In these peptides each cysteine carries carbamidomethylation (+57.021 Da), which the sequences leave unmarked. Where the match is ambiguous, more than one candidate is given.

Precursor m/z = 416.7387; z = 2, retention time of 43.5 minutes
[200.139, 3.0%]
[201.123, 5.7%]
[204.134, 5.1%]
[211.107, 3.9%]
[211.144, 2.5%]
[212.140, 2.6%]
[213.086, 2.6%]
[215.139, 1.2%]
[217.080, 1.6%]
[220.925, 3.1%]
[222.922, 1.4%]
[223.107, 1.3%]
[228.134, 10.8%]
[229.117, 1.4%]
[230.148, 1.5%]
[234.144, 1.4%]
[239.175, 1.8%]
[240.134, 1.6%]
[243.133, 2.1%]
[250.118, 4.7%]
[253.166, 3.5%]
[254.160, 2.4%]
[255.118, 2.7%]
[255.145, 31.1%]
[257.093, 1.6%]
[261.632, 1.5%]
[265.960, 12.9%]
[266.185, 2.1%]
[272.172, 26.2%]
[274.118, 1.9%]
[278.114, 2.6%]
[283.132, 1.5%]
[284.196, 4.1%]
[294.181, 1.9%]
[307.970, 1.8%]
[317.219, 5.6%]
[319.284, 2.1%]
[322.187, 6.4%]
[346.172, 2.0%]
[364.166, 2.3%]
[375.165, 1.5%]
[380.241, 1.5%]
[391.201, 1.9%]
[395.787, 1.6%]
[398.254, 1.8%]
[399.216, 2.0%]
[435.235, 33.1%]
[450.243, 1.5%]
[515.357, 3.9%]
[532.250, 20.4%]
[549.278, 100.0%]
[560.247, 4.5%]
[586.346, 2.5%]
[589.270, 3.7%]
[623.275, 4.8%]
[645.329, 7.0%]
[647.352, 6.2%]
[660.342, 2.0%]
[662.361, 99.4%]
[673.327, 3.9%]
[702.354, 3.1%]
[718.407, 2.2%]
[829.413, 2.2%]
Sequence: GLLNYPR
Match confidence: almost certain
Close rivals: none
Mods: none | Error: +3.1 ppm | Cleavages seen: 4 of 6 | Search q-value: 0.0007 | Protein: Malonyl-CoA-acyl carrier protein transacylase, mitochondrial (MCAT, Q8IVS2) | Organism: Homo sapiens
Fragment matches: internal LN-CO = 200.139; internal LN = 228.134; internal NY-CO = 250.118; y2-H2O = 254.160; y2-NH3 = 255.145; b3-H2O = 266.185; y2 = 272.172; internal NY = 278.114; b3 = 284.196; internal NYP = 375.165; y3 = 435.235; y4-NH3 = 532.250; y4 = 549.278; y5-NH3 = 645.329; y5 = 662.361

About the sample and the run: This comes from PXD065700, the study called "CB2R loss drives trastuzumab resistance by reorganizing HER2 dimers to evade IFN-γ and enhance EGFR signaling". Sample from Homo sapiens. HEK293T cells stably expressing HER2, HA-tagged CB2R, or both, and wild-type cells, were used in co-immunoprecipitation proteomics to find proteins that interact with each receptor alone or with the HER2-CB2R heterodimer. The work belongs to a study of how CB2R loss drives trastuzumab resistance in HER2+ breast cancer. Sample conditions: strain: HEK293T; material: cells; genotype: wild type. The peptides come from proteins digested with trypsin. Instrument and fragmentation method: Q Exactive, HCD.